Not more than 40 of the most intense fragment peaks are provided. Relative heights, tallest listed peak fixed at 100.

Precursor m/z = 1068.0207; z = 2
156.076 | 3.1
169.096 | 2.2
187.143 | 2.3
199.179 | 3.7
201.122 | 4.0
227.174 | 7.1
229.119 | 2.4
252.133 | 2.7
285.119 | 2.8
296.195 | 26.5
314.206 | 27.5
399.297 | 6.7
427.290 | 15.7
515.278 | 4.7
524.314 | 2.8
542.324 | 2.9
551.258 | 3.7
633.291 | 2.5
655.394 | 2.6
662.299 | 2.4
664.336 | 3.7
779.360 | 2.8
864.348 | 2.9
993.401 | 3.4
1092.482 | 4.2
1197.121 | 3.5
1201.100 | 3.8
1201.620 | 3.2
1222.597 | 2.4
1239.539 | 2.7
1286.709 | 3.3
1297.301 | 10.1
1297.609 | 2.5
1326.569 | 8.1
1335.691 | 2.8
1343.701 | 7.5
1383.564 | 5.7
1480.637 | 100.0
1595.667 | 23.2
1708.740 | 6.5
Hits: {"ISLLLDPGSFVESDMFVEH": "99%"}
Theoretical neutral mass: 2134.0293 Da | Cleavages seen: 14 of 18 | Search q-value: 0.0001 | Taxon: Homo sapiens | Observed mass: 2134.027 Da | Cleavage: one end was not made by the enzyme
Annotated peaks: 156.076 is y1; 199.179 is internal LL-CO; 201.122 is b2; 227.174 is internal LL; 229.119 is internal LD; 285.119 is y2; 296.195 is b3-H2O; 314.206 is b3; 399.297 is a4; 427.290 is b4; 655.394 is b6; 662.299 is y5; 864.348 is y7; 993.401 is y8; 1092.482 is y9; 1239.539 is y10; 1326.569 is y11; 1383.564 is y12; 1480.637 is y13; 1595.667 is y14; 1708.740 is y15

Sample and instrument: Species: Homo sapiens. HCT116 cells, doxorubicin 1 µM and biotin 50 µM for 24 h, RIPA lysis, streptavidin bead enrichment of biotinylated proteins, on-bead trypsin digestion, label-free LC-MS/MS on Q Exactive (HCD). Experimental condition: strain: HCT116; material: cells; treatment: doxorubicin and biotin; dose: doxorubicin 1 µM; biotin 50 µM; time: 24 h; medium: McCoy's 5A with dialyzed FBS; extract: streptavidin enrichment of biotinylated proteins. The protease used was trypsin. The instrument used was Q Exactive. The software merged each recognised isotope cluster into one peak at charge 1.